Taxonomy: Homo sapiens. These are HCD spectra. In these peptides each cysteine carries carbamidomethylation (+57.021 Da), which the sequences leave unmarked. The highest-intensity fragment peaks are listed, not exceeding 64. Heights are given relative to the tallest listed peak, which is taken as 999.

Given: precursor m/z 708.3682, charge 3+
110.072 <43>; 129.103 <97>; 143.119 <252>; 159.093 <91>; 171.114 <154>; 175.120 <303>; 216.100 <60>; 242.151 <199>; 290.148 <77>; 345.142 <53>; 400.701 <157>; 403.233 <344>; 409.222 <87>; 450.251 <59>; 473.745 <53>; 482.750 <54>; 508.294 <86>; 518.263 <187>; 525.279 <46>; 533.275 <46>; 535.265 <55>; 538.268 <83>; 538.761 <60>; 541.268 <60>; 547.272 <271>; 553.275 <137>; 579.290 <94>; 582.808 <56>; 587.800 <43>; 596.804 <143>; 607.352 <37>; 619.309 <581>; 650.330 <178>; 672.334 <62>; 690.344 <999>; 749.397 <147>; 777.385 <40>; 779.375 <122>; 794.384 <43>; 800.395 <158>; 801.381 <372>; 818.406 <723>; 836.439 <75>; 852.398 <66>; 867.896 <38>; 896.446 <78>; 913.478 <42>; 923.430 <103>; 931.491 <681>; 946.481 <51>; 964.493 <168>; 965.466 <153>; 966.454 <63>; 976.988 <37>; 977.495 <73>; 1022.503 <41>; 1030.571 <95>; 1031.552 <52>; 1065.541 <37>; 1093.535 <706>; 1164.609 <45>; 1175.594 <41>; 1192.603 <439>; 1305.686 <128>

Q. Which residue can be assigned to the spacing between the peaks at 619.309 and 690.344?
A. The observed gap, 71.035, agrees with the residue mass of alanine (A), 71.037.

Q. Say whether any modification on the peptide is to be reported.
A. Nope.

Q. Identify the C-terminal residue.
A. Arginine (R)

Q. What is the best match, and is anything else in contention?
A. GLASSHPVSQEVLQATDIDR (99%)

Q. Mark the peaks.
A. 110.072 = imm(H) | 143.119 = a2 | 171.114 = b2 | 175.120 = y1 | 216.100 = int SQ | 242.151 = b3 | 290.148 = y2 | 345.142 = int SQE | 400.701 = y7-H2O^2+ | 403.233 = y3 | 473.745 = b10-H2O^2+ | 482.750 = b10^2+ | 518.263 = y4 | 525.279 = a6 | 535.265 = b6-H2O | 538.268 = b11-H2O^2+ | 538.761 = b11-NH3^2+ | 541.268 = int PVSQE | 547.272 = b11^2+ | 553.275 = b6 | 587.800 = b12-H2O^2+ | 596.804 = b12^2+ | 619.309 = y5 | 650.330 = b7 | 672.334 = y6-H2O | 690.344 = y6 | 749.397 = b8 | 800.395 = y7-H2O | 801.381 = y7-NH3 | 818.406 = y7 | 836.439 = b9 | 913.478 = y8-H2O | 931.491 = y8 | 946.481 = b10-H2O | 964.493 = b10 | 976.988 = y18^2+ | 977.495 = y18^2+ isotope | 1065.541 = a11 | 1093.535 = b11 | 1164.609 = a12 | 1192.603 = b12 | 1305.686 = b13

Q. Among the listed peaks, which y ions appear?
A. y1, y2, y3, y4, y5, y6, y7, y8 and y18.